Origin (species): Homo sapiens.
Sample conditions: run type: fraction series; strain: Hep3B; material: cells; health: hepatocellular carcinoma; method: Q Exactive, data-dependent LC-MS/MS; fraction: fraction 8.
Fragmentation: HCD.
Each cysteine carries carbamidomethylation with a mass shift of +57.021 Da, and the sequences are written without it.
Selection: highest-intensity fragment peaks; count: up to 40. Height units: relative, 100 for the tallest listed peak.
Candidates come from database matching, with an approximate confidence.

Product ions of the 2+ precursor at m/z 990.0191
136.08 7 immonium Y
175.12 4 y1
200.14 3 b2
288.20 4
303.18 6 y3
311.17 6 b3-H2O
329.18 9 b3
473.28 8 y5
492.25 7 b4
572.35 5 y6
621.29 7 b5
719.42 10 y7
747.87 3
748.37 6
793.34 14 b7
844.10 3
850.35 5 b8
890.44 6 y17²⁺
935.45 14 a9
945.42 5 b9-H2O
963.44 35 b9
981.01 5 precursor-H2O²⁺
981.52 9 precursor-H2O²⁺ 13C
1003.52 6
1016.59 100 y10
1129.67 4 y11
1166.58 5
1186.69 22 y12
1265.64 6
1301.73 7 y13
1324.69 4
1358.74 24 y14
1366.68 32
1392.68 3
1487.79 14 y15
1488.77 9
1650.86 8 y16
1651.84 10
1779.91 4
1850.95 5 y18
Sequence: KAEYEGDGIPTVFVAVAGR - very strong
PTMs: none; Precursor error: +3.9 ppm; Share of listed intensity explained: 78%; Bonds covered: 14 of 18; Protein match: Bifunctional phosphoribosylaminoimidazole carboxylase/phosphoribosylaminoimidazole succinocarboxamide synthetase (PAICS, P22234); Organism: Homo sapiens; Neutral mass: 1978.024 Da; Order taken from the database: P10-V12, A15-V16, A17-G18